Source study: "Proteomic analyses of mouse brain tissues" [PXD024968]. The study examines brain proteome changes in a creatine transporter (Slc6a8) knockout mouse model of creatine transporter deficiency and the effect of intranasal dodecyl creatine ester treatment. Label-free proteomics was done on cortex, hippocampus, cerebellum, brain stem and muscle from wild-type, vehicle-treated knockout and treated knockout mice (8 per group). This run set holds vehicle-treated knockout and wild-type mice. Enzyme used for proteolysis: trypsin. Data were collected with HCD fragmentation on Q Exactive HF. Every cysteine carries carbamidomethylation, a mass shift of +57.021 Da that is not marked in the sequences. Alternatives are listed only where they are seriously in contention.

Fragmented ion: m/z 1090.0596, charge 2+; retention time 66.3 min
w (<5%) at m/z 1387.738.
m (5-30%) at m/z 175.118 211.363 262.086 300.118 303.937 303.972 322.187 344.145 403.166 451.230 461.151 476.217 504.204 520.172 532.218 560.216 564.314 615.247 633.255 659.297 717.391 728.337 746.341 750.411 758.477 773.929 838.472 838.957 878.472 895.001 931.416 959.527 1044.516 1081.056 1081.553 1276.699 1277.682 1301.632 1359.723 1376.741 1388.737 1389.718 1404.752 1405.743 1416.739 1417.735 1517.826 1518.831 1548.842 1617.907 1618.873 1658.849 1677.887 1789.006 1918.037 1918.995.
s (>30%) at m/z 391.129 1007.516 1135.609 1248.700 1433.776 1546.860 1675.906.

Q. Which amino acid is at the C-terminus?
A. Arginine (R).

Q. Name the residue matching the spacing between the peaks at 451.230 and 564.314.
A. The interval measures 113.084 and matches leucine or isoleucine (L/I), residue mass 113.084.

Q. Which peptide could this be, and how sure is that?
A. TCEIEIGQLKEQSVLEFR - confident, 99%

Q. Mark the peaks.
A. 175.118 [y1], 262.086 [b2], 322.187 [y2], 391.129 [b3], 403.166 [internal-CEI], 451.230 [y3], 476.217 [a4], 504.204 [b4], 564.314 [y4], 615.247 [b5-18], 633.255 [b5], 717.391 [y12^2], 728.337 [b6-18], 746.341 [b6], 750.411 [y6], 773.929 [y13^2], 878.472 [y7], 895.001 [y15^2], 931.416 [b8], 959.527 [y16^2], 1007.516 [y8], 1044.516 [b9], 1081.056 [precursor-18^2], 1081.553 [precursor-17^2], 1135.609 [y9], 1248.700 [y10], 1301.632 [b11], 1359.723 [y11-17], 1376.741 [y11], 1416.739 [y12-17], 1417.735 [y12-17 13C], 1433.776 [y12], 1546.860 [y13], 1658.849 [y14-17], 1675.906 [y14], 1789.006 [y15], 1918.037 [y16]

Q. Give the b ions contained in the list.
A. b2, b3, b4, b5, b6, b8, b9 and b11.

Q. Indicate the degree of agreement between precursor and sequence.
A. The computed m/z is 1090.0568; the error is therefore +2.6 ppm.

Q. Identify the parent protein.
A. Titin (Ttn, A2ASS6), residues 29306 to 29323.